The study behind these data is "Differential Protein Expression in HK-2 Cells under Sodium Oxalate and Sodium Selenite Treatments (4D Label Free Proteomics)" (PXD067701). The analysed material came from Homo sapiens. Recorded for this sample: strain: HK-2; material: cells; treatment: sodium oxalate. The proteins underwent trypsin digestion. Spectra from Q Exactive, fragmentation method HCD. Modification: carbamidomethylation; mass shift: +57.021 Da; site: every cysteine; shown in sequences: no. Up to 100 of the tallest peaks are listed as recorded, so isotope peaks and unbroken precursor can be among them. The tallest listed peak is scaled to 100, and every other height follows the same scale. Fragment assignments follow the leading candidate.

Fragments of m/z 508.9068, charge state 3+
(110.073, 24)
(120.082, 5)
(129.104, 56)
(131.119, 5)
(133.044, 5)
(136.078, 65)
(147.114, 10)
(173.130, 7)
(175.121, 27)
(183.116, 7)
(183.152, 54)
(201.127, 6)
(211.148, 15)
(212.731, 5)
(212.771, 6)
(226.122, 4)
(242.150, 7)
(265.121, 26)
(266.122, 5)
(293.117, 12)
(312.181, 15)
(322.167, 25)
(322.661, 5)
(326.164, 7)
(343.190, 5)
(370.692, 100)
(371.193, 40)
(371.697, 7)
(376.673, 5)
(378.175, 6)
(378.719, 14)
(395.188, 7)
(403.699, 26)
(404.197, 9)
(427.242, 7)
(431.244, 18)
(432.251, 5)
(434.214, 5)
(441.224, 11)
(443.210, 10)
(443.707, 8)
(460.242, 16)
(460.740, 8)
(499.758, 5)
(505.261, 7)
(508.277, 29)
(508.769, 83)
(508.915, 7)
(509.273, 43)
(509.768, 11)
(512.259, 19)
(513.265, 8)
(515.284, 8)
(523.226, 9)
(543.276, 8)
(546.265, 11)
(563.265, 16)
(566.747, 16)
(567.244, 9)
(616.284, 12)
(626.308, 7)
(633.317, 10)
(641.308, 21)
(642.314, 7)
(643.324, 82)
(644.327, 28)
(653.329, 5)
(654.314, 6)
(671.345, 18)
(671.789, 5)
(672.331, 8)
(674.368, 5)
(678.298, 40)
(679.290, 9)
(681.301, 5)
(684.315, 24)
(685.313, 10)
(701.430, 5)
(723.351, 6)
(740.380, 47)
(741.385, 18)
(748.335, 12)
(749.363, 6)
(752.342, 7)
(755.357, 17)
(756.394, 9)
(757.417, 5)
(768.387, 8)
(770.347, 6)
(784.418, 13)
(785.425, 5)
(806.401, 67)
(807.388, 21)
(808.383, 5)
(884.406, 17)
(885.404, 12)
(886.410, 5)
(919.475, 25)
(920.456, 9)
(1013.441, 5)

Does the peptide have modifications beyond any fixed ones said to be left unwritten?
None.

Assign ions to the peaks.
y1 = 175.121 | y2 = 312.181 | y3 = 441.224 | y4 = 512.259 | y5 = 641.308 | y6 = 770.347 | b2 = 343.190 | b5 = 684.315 | b6 = 755.357 | b6^2 = 378.175 | b7 = 884.406 | b8 = 1013.441 | y6-18 = 752.342 | y6-18^2 = 376.673 | b2-17 = 326.164 | H immonium = 110.073 | y4 M+1 = 513.265 | y5 M+1 = 642.314 | b5 M+1 = 685.313 | b7 M+1 = 885.404 | b7 M+2 = 886.410

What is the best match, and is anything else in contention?
WRPEDAEEAEHR
Probability correct: 99%
Other candidates: none found

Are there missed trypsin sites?
No, none.